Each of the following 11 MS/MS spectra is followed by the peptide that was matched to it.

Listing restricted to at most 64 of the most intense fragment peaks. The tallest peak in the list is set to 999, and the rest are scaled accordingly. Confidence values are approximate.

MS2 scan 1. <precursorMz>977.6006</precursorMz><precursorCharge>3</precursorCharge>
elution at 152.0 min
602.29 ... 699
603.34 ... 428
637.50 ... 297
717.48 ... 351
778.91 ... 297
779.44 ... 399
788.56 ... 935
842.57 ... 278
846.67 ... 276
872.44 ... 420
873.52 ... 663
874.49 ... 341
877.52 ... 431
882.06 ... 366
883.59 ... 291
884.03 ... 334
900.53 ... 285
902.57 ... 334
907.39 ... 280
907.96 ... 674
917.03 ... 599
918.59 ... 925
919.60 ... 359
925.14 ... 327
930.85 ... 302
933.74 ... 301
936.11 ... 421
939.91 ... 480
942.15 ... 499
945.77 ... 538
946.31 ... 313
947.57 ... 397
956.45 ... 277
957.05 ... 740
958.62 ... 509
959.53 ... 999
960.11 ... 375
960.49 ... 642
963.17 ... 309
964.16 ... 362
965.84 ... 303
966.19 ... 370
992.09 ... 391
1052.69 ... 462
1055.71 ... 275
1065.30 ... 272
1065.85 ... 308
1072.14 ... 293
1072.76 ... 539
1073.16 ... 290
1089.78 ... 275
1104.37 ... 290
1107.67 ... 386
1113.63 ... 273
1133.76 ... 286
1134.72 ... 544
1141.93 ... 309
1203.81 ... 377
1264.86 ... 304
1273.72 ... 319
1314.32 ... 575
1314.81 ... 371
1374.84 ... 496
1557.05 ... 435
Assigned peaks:
- y5, 918.59
- y11, 1557.05
- y11++, 779.44
- y17++, 1072.14
- y18++, 1107.67
- b4, 717.48
- b5, 788.56
- b8, 1055.71
- b10, 1273.72
- b10++, 637.50
- b11, 1374.84
- b19++, 1113.63
- b19-H2O++, 1104.37
- y5-H2O or b15++, 900.53
- y5 iso1, 919.60
Leading candidate: (itraq8)-VVTIAPGLFATPLLTTLPDK(itraq8)VR
ID confidence: 0.90
Alternative assignments: none found
Modified residues: an iTRAQ 8-plex tag on the N-terminus and an iTRAQ 8-plex tag on K20 | Elemental formula: C123[13C]14H232N32[15N]2O35 | Calculated mass: 2929.7830 Da | Bond coverage: 7 of 21

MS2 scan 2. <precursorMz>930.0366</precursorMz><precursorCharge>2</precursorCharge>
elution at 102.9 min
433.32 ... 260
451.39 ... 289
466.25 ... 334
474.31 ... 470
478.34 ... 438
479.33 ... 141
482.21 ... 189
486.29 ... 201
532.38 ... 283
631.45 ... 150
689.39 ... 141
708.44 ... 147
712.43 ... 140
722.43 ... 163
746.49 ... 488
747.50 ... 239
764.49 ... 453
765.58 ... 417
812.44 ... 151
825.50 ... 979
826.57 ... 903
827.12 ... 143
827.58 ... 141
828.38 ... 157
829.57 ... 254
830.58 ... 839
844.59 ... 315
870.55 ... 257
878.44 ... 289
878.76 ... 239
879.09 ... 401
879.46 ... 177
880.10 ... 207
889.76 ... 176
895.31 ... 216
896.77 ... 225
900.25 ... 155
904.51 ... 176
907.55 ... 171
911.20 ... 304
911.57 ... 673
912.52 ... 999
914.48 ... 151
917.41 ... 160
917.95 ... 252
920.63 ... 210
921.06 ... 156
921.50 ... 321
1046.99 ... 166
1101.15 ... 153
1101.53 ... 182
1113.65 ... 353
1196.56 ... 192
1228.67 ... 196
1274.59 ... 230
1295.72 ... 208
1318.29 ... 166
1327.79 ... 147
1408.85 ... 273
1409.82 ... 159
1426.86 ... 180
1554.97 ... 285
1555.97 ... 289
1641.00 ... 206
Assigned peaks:
- y1, 451.39
- y5++, 478.34
- y7, 1113.65
- y8, 1228.67
- y9, 1327.79
- y10, 1426.86
- b1, 433.32
- b2, 532.38
- b3, 631.45
- b4, 746.49
- b6, 904.51
- b8, 1196.56
- b9, 1295.72
- b10, 1408.85
- precursor-H2O++, 921.50
- b4 iso1, 747.50
Leading candidate: (itraq8)-QVVDSAYEVIK(itraq8)
ID confidence: 0.98
Alternative assignments: none found
Modified residues: an iTRAQ 8-plex tag on the N-terminus and an iTRAQ 8-plex tag on K11 | Elemental formula: C70[13C]14H139N19[15N]2O25 | Calculated mass: 1858.0661 Da | Bond coverage: 8 of 10

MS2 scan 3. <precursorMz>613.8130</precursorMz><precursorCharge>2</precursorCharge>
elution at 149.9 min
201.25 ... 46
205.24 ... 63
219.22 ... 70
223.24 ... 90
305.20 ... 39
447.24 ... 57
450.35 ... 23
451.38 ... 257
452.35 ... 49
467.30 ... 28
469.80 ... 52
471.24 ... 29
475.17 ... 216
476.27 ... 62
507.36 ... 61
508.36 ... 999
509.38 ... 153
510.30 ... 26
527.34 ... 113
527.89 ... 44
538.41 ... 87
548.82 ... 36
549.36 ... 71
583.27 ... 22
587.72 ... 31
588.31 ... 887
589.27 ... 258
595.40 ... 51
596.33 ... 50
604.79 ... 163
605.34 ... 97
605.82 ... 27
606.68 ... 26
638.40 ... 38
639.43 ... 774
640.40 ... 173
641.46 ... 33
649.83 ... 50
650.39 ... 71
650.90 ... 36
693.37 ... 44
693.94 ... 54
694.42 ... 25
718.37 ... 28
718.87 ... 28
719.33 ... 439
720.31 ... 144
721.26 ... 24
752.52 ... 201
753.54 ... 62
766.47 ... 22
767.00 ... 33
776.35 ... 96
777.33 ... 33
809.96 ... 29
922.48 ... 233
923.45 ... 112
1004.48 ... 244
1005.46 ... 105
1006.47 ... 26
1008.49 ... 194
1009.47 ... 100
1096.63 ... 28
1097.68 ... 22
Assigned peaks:
- y1, 451.38
- y2, 508.36
- y3, 639.43
- y4, 752.52
- y5++, 469.80
- y6++, 527.34
- b3, 475.17
- b4, 588.31
- b5, 719.33
- b6, 776.35
- a3, 447.24
- precursor-H2O++, 604.79
- y1 iso1, 452.35
- b3 iso1, 476.27
- y2 iso1, 509.38
- b4 iso1, 589.27
- y3 iso1, 640.40
- b5 iso1, 720.31
- y4 iso1, 753.54
- b6 iso1, 777.33
Leading candidate: (ac)-MDWLMGK(itraq8)
ID confidence: 0.99
Alternative assignments: none found
Modified residues: acetylation on the N-terminus and an iTRAQ 8-plex tag on K7 | Elemental formula: C48[13C]7H87N12[15N]O14S2 | Calculated mass: 1225.6142 Da | Bond coverage: 6 of 6

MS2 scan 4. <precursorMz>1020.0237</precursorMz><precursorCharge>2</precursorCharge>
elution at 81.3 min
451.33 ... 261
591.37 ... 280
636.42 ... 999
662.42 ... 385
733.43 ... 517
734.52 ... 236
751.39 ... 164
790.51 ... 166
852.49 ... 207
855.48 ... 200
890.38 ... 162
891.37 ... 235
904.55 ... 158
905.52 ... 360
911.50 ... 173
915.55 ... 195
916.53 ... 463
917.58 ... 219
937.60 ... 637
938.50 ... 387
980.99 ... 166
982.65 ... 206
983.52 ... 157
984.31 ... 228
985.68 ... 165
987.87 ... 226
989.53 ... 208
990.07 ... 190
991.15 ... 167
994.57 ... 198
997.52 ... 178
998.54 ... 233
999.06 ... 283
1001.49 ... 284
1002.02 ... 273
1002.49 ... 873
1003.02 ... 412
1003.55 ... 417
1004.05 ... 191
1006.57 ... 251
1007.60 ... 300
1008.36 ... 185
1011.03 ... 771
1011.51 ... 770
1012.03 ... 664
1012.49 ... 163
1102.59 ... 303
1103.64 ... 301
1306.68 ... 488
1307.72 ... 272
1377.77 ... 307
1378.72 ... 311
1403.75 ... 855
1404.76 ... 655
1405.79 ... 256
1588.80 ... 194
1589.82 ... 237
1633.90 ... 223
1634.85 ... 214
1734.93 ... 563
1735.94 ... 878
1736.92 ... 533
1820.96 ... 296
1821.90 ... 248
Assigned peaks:
- y1, 451.33
- y3, 636.42
- y4, 751.39
- y5, 852.49
- y7, 1102.59
- y9, 1306.68
- y10, 1377.77
- y13, 1633.90
- b3, 591.37
- b4, 662.42
- b5, 733.43
- b6, 790.51
- b7, 937.60
- b11, 1403.75
- b13, 1588.80
- y6-H2O, 997.52
- y6-NH3, 998.54
- b8-H2O, 1006.57
- precursor-H2O++, 1011.03
- b5 iso1, 734.52
- b7 iso1, 938.50
- y9 iso1, 1307.72
- y10 iso1, 1378.72
- b11 iso1, 1404.76
- b13 iso1, 1589.82
- y13 iso1, 1634.85
Leading candidate: (itraq8)-TGQAAGFSYTDANK(itraq8)
ID confidence: 0.99
Alternative assignments: none found
Modified residues: an iTRAQ 8-plex tag on the N-terminus and an iTRAQ 8-plex tag on K14 | Elemental formula: C75[13C]14H139N23[15N]2O29 | Calculated mass: 2038.0581 Da | Bond coverage: 10 of 13

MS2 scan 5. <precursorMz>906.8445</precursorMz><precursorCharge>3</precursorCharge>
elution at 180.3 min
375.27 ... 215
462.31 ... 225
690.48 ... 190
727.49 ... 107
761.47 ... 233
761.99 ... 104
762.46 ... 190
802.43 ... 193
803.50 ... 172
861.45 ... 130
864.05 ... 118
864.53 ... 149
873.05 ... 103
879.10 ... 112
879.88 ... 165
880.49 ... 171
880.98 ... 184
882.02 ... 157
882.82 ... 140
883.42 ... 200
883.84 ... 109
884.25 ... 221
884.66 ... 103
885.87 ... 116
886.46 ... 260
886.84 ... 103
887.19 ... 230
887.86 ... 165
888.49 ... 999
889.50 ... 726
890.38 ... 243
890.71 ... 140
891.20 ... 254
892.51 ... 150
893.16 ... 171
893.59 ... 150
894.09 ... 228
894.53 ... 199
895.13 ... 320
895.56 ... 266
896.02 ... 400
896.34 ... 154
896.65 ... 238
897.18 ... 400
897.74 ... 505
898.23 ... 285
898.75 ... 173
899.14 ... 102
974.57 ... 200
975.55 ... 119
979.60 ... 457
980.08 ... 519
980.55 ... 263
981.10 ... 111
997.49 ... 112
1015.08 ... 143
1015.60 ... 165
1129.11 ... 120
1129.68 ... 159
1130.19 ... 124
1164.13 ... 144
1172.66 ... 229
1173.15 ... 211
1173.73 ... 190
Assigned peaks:
- y3, 375.27
- y4, 462.31
- y6, 690.48
- y7, 761.47
- y9, 974.57
- y16++, 887.19
- b13++, 873.05
- b15++, 979.60
- b16++, 1015.08
- b18++, 1129.11
- b19++ or b8, 1172.66
- y9 iso1, 975.55
Leading candidate: (itraq8)-IISLSQLLQEDSLNVADLSSLR
ID confidence: 0.90
Alternative assignments: none found
Modified residues: an iTRAQ 8-plex tag on the N-terminus | Elemental formula: C111[13C]7H204N31[15N]O40 | Calculated mass: 2717.5118 Da | Bond coverage: 6 of 21

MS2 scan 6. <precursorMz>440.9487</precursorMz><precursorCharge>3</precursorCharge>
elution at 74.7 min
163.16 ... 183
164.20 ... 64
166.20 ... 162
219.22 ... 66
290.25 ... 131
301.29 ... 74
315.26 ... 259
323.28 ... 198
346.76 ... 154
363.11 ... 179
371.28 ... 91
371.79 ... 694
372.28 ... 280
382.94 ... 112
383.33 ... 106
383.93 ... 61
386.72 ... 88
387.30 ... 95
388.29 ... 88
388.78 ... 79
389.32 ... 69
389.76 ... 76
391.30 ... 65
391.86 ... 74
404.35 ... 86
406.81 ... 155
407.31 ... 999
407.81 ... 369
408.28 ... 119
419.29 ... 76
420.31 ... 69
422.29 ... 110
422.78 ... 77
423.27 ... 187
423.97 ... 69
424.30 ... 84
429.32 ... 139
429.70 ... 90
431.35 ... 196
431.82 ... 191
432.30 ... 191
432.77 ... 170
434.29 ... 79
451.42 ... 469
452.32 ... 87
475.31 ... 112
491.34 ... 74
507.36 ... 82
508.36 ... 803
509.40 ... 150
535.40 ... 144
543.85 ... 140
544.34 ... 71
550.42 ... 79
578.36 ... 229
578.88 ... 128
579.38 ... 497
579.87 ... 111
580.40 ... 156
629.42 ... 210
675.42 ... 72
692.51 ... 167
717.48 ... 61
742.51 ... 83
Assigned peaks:
- y1, 451.42
- y2, 508.36
- y3, 579.38
- y3++, 290.25
- y4, 692.51
- y4++, 346.76
- b1, 419.29
- b3, 629.42
- b4, 742.51
- b4++, 371.79
- b5++, 407.31
- y1-NH3, 434.29
- y2-NH3, 491.34
- y4-NH3, 675.42
- a1, 391.30
- y1 iso1, 452.32
- y2 iso1, 509.40
Leading candidate: (itraq8)-NPLIAGK(itraq8)
ID confidence: 0.98
Alternative assignments: none found
Modified residues: an iTRAQ 8-plex tag on the N-terminus and an iTRAQ 8-plex tag on K7 | Elemental formula: C46[13C]14H105N15[15N]2O15 | Calculated mass: 1319.8386 Da | Bond coverage: 5 of 6

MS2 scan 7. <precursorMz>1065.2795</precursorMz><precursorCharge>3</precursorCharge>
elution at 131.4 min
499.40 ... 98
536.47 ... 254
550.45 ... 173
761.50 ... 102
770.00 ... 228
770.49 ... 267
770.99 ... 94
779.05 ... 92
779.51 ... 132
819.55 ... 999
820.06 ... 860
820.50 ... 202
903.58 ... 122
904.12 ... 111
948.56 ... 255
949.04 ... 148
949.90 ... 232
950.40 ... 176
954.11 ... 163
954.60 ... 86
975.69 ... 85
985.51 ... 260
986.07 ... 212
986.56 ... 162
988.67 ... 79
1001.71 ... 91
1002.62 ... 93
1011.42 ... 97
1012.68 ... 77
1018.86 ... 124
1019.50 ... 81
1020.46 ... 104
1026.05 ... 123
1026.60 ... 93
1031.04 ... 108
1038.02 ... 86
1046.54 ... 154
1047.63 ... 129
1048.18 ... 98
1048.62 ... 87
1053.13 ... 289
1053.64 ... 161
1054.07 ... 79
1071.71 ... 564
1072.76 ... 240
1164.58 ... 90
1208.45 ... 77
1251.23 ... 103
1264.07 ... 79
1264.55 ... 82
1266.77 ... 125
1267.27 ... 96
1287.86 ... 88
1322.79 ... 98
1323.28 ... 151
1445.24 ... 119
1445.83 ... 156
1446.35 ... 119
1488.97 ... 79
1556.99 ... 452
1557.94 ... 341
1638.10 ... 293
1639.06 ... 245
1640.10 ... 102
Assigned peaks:
- y2, 550.45
- y7, 1071.71
- y7++, 536.47
- y9, 1287.86
- y12, 1556.99
- y12++, 779.05
- b8, 1026.60
- b13++, 770.00
- b14, 1638.10
- b14++, 819.55
- b16++, 903.58
- b17++, 954.11
- b18-H2O++, 988.67
- b19-H2O++, 1053.13
- b24++ or y23-H2O++, 1322.79
- y7 iso1, 1072.76
- y12 iso1, 1557.94
- b14 iso1, 1639.06
Leading candidate: (itraq8)-GVAGALRPLLQSAVPATSEPPVLDVK(itraq8)
ID confidence: 0.90
Alternative assignments: none found
Modified residues: an iTRAQ 8-plex tag on the N-terminus and an iTRAQ 8-plex tag on K26 | Elemental formula: C130[13C]14H245N37[15N]2O41 | Calculated mass: 3192.8696 Da | Bond coverage: 7 of 25

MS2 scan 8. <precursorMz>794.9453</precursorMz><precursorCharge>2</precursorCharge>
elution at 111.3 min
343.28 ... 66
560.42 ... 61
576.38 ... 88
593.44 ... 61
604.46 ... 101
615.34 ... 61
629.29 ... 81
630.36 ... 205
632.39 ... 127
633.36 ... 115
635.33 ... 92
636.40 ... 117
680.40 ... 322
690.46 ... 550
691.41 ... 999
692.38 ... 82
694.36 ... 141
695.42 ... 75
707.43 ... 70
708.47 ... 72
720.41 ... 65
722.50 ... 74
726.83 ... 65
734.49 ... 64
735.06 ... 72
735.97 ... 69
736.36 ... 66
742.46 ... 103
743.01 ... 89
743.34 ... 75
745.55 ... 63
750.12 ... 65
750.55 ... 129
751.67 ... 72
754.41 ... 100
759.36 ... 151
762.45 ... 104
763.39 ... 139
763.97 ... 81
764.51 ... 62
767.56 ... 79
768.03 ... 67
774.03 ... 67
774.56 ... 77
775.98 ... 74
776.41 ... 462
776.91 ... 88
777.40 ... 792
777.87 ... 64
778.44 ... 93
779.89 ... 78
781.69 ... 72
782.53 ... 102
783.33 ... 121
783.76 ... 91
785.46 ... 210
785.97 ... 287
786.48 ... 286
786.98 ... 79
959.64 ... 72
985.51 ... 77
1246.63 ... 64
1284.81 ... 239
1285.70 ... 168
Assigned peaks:
- y3, 343.28
- y6, 630.36
- y7, 759.36
- y9, 985.51
- b3, 604.46
- b6, 959.64
- b9, 1246.63
- y7-NH3, 742.46
- a3, 576.38
- precursor-H2O++, 785.97
Leading candidate: (itraq8)-GLELLEASEAPR
ID confidence: 0.90
Alternative assignments: none found
Modified residues: an iTRAQ 8-plex tag on the N-terminus | Elemental formula: C62[13C]7H117N18[15N]O23 | Calculated mass: 1587.8775 Da | Bond coverage: 4 of 11

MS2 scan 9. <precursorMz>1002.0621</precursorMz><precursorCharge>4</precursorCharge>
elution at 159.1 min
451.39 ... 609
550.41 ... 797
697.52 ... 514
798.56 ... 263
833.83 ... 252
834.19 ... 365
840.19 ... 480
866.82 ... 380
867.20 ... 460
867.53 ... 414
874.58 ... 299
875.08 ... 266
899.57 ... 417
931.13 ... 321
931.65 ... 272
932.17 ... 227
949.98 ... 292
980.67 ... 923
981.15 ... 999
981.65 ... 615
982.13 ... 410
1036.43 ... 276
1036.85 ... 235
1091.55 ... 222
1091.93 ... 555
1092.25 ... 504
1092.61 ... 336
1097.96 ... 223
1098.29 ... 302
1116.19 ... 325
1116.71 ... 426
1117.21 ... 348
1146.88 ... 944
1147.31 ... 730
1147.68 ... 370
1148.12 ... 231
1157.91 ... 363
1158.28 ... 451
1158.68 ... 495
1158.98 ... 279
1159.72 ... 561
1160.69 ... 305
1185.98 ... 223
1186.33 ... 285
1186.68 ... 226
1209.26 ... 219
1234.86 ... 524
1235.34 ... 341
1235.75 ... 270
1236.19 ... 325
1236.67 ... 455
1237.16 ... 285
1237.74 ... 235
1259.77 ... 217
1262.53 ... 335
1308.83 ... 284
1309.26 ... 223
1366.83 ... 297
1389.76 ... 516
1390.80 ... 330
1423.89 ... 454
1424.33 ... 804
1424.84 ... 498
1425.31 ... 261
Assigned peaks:
- y1, 451.39
- y2, 550.41
- y3, 697.52
- y4, 798.56
- y5, 899.57
- y7, 1159.72
- y9, 1389.76
- y19++, 1186.33
- y26+++, 1158.68
- b10++, 874.58
- b11++, 931.13
- b12++, 980.67
- b15++, 1116.19
- b19++, 1308.83
- b21++, 1423.89
- y7 iso1, 1160.69
- y9 iso1, 1390.80
Leading candidate: (itraq8)-NIILEEGK(itraq8)EILVGDVGQTVDDPYTTFVK(itraq8)
ID confidence: 0.90
Alternative assignments: none found
Modified residues: an iTRAQ 8-plex tag on the N-terminus, an iTRAQ 8-plex tag on K8 and an iTRAQ 8-plex tag on K28 | Elemental formula: C160[13C]21H294N41[15N]3O56 | Calculated mass: 4004.2126 Da | Bond coverage: 13 of 27

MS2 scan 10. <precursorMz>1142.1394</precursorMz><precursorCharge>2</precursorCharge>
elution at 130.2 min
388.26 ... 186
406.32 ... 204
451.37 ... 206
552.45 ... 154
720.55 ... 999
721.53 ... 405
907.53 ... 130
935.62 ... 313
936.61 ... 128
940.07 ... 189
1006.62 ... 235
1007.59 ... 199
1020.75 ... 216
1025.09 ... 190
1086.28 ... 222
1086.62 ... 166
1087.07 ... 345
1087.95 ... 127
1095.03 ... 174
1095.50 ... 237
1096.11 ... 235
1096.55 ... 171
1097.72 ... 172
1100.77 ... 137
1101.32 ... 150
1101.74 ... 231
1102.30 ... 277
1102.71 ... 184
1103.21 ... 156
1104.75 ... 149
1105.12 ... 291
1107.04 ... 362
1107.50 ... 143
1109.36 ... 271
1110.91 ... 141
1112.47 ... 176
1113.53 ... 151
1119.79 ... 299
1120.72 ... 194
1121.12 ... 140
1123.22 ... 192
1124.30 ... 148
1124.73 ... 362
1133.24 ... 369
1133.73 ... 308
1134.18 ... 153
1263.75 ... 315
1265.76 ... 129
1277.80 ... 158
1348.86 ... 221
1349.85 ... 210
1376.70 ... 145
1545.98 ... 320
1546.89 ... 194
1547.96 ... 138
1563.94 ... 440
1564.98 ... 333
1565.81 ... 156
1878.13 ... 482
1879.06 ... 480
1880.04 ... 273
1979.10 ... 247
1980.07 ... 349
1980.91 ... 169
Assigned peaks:
- y1, 451.37
- y2, 552.45
- y4, 720.55
- y6, 935.62
- y7, 1006.62
- y8, 1119.79
- y10, 1263.75
- y16, 1878.13
- b1, 406.32
- b6, 907.53
- b7, 1020.75
- b10, 1277.80
- b11, 1348.86
- b13, 1563.94
- y8-H2O, 1101.74
- b13-H2O, 1545.98
- precursor-H2O++, 1133.24
- y4 iso1, 721.53
- y6 iso1, 936.61
- y8 iso1, 1120.72
- b11 iso1, 1349.85
- b13 iso1, 1564.98
- y16 iso1, 1879.06
Leading candidate: (itraq8)-TPIGSFLGSLASQPATK(itraq8)
ID confidence: 0.99
Alternative assignments: none found
Modified residues: an iTRAQ 8-plex tag on the N-terminus and an iTRAQ 8-plex tag on K17 | Elemental formula: C89[13C]14H171N25[15N]2O30 | Calculated mass: 2282.3096 Da | Bond coverage: 9 of 16

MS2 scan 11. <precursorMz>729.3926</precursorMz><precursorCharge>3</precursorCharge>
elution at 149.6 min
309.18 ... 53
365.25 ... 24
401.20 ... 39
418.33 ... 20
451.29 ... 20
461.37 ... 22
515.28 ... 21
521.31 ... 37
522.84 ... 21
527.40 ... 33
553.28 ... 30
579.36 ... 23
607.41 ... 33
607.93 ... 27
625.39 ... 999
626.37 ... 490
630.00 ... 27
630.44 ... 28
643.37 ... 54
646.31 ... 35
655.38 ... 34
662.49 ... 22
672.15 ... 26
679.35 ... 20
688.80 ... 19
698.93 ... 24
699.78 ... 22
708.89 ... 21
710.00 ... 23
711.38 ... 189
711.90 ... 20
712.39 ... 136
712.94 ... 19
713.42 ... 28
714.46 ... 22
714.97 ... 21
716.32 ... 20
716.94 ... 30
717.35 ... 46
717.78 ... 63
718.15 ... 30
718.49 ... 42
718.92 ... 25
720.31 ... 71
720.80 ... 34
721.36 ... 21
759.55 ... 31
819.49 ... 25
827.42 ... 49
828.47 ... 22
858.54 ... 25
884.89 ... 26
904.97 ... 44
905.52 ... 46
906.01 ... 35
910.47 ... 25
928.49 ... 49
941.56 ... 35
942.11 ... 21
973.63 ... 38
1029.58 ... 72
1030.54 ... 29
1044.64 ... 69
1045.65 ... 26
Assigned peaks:
- y5, 655.38
- y7, 827.42
- y8, 928.49
- y9, 1029.58
- y9++, 515.28
- y11++, 607.41
- b1, 418.33
- b4, 759.55
- b5, 858.54
- b6, 973.63
- b7, 1044.64
- y7 iso1, 828.47
- y9 iso1, 1030.54
- b7 iso1, 1045.65
Leading candidate: (itraq8)-IVEIVDAITTTAQSHQR
ID confidence: 0.90
Alternative assignments: none found
Modified residues: an iTRAQ 8-plex tag on the N-terminus | Elemental formula: C87[13C]7H160N27[15N]O31 | Calculated mass: 2185.2009 Da | Bond coverage: 9 of 16

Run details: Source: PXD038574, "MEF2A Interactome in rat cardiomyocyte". Sampled organism(s): Rattus norvegicus. The sample: strain: Sprague Dawley; material: primary neonatal cardiomyocytes; treatment: anti-Flag immunoprecipitation; medium: DMEM/F12 with 10% fetal bovine serum; mixed conditions: 3 Flag-MEF2A transfected and 3 non-transfected control IPs. The protein sample was treated with trypsin for digestion. Mass spectrometer: Orbitrap Fusion. Fragmentation method: CID. The fragment scans are low resolution (about ±0.5 m/z).